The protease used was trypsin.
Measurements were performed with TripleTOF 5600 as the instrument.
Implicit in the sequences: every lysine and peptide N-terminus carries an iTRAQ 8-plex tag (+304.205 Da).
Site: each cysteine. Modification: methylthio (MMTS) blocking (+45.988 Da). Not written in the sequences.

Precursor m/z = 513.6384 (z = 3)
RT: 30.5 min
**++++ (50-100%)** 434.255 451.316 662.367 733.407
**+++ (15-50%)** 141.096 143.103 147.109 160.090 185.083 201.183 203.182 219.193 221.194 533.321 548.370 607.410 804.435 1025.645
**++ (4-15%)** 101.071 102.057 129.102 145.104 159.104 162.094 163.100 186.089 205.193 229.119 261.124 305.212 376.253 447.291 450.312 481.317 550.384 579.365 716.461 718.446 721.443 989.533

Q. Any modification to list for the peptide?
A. Negative.

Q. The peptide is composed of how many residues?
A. Length: 9 residues.

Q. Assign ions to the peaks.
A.
451.32 y(1)+
550.38 y(2)+
607.41 y(3)+
434.26 b(1)+
533.32 b(2)+
662.37 b(3)+
733.41 b(4)+
804.44 b(5)+
989.53 b(7)+
718.45 y(4)-NH3+
186.09 int QG
229.12 int VE
101.07 immonium Q
305.21 cleaved tag

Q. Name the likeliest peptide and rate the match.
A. EVEAAQGVK
Confidence: confident, 99%

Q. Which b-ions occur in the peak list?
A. b1, b2, b3, b4, b5 and b7.

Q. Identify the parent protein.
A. Eukaryotic translation initiation factor 5B (EIF5B, O60841), residues 924 to 932.